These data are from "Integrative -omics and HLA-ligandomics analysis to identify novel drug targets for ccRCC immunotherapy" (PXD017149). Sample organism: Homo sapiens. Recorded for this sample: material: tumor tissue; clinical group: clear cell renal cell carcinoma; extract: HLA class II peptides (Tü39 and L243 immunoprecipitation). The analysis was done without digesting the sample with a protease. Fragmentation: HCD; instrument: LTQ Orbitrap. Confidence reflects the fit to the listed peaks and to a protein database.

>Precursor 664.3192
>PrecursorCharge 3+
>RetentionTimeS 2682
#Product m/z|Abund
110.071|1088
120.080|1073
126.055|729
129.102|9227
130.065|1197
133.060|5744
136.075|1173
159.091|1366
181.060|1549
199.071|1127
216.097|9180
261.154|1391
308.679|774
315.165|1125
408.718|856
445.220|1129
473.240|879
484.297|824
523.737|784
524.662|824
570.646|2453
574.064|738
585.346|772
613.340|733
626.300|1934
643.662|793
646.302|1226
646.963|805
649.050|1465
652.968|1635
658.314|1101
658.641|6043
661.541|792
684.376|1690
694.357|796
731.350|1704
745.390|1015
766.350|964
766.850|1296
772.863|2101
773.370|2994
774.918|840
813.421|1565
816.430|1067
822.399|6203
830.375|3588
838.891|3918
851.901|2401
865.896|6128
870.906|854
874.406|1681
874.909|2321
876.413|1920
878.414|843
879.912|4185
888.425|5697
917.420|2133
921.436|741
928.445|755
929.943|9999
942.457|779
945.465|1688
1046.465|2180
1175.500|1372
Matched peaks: 133.060 = y1+ | 261.154 = y2+ | 308.679 = y5++ | 745.390 = y6+ | 816.430 = y7+ | 408.718 = y7++ | 945.465 = y8+ | 473.240 = y8++ | 773.370 = y12++ | 838.891 = y13++ | 888.425 = y14++ | 216.097 = b2+ | 315.165 = b3+ | 731.350 = b6+ | 917.420 = b7+ | 1046.465 = b8+ | 523.737 = b8++ | 1175.500 = b9+ | 766.350 = b12++ | 830.375 = b13++ | 865.896 = b14++ | 929.943 = b15++ | 928.445 = y8-NH3+ | 879.912 = y14-NH3++ | 199.071 = b2-NH3+ | 921.436 = b15-NH3++ | 658.314 = prec-H2O+++ | 658.641 = prec-NH3+++ | 484.297 = int(RQAK) | 159.091 = imm W | 766.850 = b12++ M+1
ID: SQVMREWEEAERQAKN
Confidence: very strong
Modified residues: none
Calculated monoisotopic mass: 1989.9327 Da
Precursor error: +1.6 ppm
Explained intensity: 60%
Bonds covered: 13 of 15
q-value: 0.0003
Protein: Amyloid-beta precursor protein (APP, P05067)
Protein positions: 407-422
Organism: Homo sapiens
Precursor neutral mass: 1989.936 Da
Stretches of unproven order: S1-Q2, R5-E6